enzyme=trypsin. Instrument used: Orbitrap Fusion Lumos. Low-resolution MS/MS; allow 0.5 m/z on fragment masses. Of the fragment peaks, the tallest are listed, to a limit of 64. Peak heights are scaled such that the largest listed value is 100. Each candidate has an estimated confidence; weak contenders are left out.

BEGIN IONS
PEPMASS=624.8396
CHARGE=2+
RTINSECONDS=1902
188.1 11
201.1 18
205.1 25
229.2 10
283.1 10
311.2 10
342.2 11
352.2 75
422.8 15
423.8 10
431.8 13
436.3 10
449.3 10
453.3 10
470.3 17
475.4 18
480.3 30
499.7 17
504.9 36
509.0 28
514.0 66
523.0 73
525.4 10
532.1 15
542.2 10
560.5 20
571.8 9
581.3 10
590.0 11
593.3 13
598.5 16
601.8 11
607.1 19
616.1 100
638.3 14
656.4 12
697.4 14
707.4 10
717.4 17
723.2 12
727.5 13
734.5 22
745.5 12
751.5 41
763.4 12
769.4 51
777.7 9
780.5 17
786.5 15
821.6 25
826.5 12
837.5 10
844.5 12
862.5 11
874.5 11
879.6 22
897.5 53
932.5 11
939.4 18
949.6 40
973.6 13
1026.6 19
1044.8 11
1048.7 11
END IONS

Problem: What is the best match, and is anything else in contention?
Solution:
#1 EAVKNNLKFW (confidence 99%)

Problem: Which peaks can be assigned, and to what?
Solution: b2+ = 201.1 | y1+ = 205.1 | y2+ = 352.2 | y7++ = 475.4 | y3+ = 480.3 | b9++ = 523.0 | y9++ = 560.5 | y4+ = 593.3 | p-H2O++ = 616.1 | b6-H2O+ = 638.3 | b6+ = 656.4 | y5+ = 707.4 | b7-H2O+ = 751.5 | b7+ = 769.4 | y6+ = 821.6 | b8-H2O+ = 879.6 | b8+ = 897.5 | y7-NH3+ = 932.5 | y7+ = 949.6 | b9-H2O+ = 1026.6 | y8+ = 1048.7

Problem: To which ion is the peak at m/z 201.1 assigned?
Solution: You are looking at b2+ at m/z 201.1, which corresponds to the first 2 residues (EA), charge 1+.